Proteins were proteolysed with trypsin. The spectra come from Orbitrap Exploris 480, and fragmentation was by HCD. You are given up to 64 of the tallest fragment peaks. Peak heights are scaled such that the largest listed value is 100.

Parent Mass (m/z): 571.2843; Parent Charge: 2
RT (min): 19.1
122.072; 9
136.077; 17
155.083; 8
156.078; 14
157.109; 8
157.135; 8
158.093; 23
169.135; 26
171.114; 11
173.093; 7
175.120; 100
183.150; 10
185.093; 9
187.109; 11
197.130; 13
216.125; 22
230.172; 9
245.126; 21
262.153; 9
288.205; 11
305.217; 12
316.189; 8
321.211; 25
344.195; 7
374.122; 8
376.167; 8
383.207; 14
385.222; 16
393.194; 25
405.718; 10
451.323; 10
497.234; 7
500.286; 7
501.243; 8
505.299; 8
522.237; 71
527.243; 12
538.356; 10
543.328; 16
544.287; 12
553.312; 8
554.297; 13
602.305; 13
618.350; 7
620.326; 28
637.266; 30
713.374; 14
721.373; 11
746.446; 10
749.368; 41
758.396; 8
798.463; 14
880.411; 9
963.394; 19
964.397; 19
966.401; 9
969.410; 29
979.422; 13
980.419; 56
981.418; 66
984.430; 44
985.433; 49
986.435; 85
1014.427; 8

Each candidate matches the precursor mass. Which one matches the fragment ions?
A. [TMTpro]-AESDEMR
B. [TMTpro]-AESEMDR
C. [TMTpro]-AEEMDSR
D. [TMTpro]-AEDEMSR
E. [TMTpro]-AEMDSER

D

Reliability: very high, 98%
Ion assignments: 157.109 is y1-H2O, 158.093 is y1-NH3, 175.120 is y1, 245.126 is y2-NH3, 262.153 is y2, 305.217 is tag ion, 374.122 is internal EDE, 376.167 is y3-NH3, 393.194 is y3, 505.299 is b2, 522.237 is y4, 620.326 is b3, 637.266 is y5, 721.373 is a4, 749.368 is b4, 880.411 is b5